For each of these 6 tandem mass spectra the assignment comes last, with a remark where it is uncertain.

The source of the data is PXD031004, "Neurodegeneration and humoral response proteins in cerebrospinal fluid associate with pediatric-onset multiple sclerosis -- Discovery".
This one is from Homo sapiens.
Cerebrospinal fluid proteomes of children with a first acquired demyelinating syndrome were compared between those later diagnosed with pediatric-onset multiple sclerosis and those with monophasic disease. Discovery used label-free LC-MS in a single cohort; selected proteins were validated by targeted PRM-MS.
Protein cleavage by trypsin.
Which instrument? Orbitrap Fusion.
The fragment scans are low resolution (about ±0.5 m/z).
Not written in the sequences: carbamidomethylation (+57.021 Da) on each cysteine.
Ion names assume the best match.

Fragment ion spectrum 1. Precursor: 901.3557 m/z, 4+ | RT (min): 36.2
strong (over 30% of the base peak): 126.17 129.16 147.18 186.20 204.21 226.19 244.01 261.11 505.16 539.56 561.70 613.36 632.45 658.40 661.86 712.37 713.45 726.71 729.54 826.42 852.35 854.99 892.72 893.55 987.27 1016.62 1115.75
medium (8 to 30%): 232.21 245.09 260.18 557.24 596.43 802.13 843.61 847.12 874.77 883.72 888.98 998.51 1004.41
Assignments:
y1-H2O: 129.16
y1: 147.18
a2: 232.21
b2: 260.18
y2: 261.11
y6: 632.45
y9: 1004.41
First choice: MQEDEFDQGNQEQEDNSNAEMEEENASNVNK
Match confidence: 60%
Observed mass: 3601.394 Da

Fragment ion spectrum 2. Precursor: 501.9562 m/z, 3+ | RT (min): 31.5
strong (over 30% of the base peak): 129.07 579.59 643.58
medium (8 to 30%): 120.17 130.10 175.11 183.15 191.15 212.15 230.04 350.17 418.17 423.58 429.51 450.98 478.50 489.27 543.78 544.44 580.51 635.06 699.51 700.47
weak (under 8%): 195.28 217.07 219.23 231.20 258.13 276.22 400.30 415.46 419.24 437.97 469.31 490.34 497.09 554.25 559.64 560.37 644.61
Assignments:
immonium F: 120.17
y1: 175.11
a2: 191.15
b2: 219.23
b4-H2O: 400.30
y7++: 415.46
b4: 418.17
b4 isotope: 419.24
b8++ or y11-H2O+++: 423.58
y11+++: 429.51
y8++: 450.98
y12+++: 478.50
y9++: 543.78
y10++: 579.59
y11++: 643.58
First choice: AFKAWAVARLSQR
Match confidence: 99%
Molecular formula: C69H110N22O16
Monoisotopic mass: 1502.8470 Da
Share of listed intensity explained: 58%
Backbone bonds with an ion: 7 of 12
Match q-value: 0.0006
Observed mass: 1502.847 Da
Residues the ladder does not order: V7-Q12

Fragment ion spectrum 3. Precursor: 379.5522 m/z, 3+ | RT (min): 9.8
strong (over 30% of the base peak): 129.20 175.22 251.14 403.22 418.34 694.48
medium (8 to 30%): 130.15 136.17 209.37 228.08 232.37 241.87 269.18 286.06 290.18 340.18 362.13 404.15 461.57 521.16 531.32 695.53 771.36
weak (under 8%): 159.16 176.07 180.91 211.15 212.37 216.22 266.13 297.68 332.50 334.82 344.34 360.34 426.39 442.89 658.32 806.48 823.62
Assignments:
immonium Y: 136.17
y1: 175.22
b2: 216.22
y5+++: 232.37
y4++: 266.13
y2: 290.18
b6++: 360.34
y3: 418.34
b4-NH3: 426.39
y7++: 461.57
y4: 531.32
y5: 694.48
y5 isotope: 695.53
First choice: SKVQYLKDR
Match confidence: 99%
Molecular formula: C50H85N15O15
Monoisotopic mass: 1135.6350 Da
Share of listed intensity explained: 37%
Backbone bonds with an ion: 6 of 8
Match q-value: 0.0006
Observed mass: 1135.635 Da
Residues the ladder does not order: S1-K2, V3-Q4

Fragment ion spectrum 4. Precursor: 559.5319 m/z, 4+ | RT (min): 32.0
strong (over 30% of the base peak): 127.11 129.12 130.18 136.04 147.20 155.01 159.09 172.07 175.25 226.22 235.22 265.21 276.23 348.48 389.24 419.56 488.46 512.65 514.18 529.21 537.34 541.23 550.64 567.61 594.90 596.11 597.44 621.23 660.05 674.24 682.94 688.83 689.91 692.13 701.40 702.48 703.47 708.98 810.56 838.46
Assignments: nothing assigned
First choice: no confident match
Observed mass: 2234.098 Da

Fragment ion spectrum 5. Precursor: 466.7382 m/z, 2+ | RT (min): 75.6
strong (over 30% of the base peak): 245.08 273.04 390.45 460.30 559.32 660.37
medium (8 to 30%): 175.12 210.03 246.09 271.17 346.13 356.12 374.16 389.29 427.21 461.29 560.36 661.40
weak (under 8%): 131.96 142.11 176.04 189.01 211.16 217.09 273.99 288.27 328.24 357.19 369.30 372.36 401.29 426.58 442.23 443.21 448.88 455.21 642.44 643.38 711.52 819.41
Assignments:
y1: 175.12
a2: 217.09
b2: 245.08
y2-NH3 or y5-H2O++: 271.17
y2: 288.27
a3: 346.13
b3-H2O: 356.12
b3: 374.16
y5: 559.32
y5 isotope: 560.36
First choice: DEELASLR
Match confidence: 55%
Observed mass: 931.462 Da

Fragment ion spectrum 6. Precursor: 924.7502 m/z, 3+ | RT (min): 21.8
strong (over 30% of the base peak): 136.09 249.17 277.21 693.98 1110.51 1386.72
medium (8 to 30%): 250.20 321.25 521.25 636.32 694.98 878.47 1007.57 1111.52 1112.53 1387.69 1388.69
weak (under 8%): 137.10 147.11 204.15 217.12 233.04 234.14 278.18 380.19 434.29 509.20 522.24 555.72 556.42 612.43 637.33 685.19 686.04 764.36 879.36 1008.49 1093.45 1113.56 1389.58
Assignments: nothing assigned
First choice: unassigned
Observed mass: 2771.229 Da